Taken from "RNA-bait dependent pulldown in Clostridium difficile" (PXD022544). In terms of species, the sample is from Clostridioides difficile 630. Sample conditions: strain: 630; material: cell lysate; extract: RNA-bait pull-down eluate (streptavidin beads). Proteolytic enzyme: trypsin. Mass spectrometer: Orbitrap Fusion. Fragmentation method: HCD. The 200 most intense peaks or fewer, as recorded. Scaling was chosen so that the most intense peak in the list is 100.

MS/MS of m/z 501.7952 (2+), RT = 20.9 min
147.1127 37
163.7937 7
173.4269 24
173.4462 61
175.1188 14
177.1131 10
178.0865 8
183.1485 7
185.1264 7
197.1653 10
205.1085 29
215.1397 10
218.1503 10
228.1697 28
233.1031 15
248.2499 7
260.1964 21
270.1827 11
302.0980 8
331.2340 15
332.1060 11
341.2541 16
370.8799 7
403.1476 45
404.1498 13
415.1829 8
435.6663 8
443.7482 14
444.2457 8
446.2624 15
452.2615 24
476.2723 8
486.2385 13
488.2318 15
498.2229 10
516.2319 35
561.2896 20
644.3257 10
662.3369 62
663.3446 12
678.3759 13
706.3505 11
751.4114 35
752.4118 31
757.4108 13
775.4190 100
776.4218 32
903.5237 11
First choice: VKITDDAIK
Confidence: 0.99
Modified residues: none | Calculated mass: 1001.5757 Da | Error: +0.1 ppm | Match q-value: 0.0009 | Neutral mass: 1001.576 Da | Order taken from the database: none
Peaks accounted for: 147.1127 y1, 215.1397 internal-IT, 228.1697 b2, 260.1964 y2, 302.0980 internal-DDA, 331.2340 y3, 332.1060 internal-TDD, 341.2541 b3, 403.1476 internal-TDDA, 404.1498 internal-TDDA iso1, 415.1829 internal-DDAI, 443.7482 y8-NH3++, 444.2457 y8-NH3++ iso1, 446.2624 y4, 452.2615 y8++, 561.2896 y5, 644.3257 y6-H2O, 662.3369 y6, 663.3446 y6 iso1, 757.4108 y7-H2O, 775.4190 y7, 776.4218 y7 iso1, 903.5237 y8